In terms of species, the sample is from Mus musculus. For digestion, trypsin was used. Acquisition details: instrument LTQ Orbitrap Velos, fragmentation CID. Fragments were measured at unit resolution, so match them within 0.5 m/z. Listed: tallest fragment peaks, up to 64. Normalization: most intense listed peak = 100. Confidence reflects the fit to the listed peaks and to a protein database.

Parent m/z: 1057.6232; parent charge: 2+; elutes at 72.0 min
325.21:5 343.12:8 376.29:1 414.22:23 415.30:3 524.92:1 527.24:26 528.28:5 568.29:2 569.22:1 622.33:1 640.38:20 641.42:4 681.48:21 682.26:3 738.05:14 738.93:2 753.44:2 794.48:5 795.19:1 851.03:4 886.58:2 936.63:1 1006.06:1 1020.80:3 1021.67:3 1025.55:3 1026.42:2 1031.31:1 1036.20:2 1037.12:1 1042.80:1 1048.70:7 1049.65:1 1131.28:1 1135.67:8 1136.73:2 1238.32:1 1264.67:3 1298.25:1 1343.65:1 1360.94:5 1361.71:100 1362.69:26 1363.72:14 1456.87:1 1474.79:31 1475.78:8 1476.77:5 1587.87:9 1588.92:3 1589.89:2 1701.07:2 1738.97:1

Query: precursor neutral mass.
The value is 2113.232 Da, the product of (m/z − 1.00728) and 2.

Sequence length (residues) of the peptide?
Number of residues: 16.

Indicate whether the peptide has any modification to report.
Modified: yes (acetylation on the N-terminus, a TMT 6/10/11-plex tag on K15 and a TMT 6/10/11-plex tag on K16).

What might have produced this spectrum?
[+42.0106]-AASAALILPESPSMK[+229.1629]K[+229.1629] (0.99)

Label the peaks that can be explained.
b4-H2O 325.21, b4 343.12, y1 376.29, b5 414.22, b5+i 415.30, b6 527.24, b6+i 528.28, b7-H2O 622.33, b7 640.38, b7+i 641.42, y8^2 681.48, y9^2 738.05, b8 753.44, y10^2 794.48, y11^2 851.03, y12^2 886.58, y6 1135.67, y6+i 1136.73, y7 1264.67, y8 1361.71, y8+i 1362.69, y9-H2O 1456.87, y9 1474.79, y9+i 1475.78, y10 1587.87, y10+i 1588.92, y11 1701.07, b15 1738.97

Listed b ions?
b4, b5, b6, b7, b8 and b15.